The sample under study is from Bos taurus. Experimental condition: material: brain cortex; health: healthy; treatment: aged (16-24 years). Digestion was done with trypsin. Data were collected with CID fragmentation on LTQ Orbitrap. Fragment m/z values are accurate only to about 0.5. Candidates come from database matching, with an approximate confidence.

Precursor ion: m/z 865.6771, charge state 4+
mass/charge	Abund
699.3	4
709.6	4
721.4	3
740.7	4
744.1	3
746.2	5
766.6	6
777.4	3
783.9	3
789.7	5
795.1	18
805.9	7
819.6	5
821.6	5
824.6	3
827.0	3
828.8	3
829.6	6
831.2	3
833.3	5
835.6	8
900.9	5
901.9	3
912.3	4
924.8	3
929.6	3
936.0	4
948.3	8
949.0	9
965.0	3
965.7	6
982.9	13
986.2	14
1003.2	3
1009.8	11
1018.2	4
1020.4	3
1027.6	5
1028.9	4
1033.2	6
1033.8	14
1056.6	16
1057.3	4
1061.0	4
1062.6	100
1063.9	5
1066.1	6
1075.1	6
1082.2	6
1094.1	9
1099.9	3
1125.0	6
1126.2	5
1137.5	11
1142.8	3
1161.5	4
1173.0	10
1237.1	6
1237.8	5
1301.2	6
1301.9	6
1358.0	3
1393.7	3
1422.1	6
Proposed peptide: FQSAAIGALQEASEAYLVGLFEDTNLC(+57.02)AIHAK plus a sodium ion in place of a proton (+21.982 Da), site not determined (prob. 90%)
Neutral mass: 3458.679 Da
Fragment ions: 699.3 -> y6, 795.1 -> y14++, 982.9 -> y17++ +YLV, 1237.1 -> y22++, 986.2 -> y27+++, 1062.6 -> y30+++ +SAA, 1009.8 -> y28+++ or y18-NH3++, 1056.6 -> y30-H2O+++ or y30-NH3+++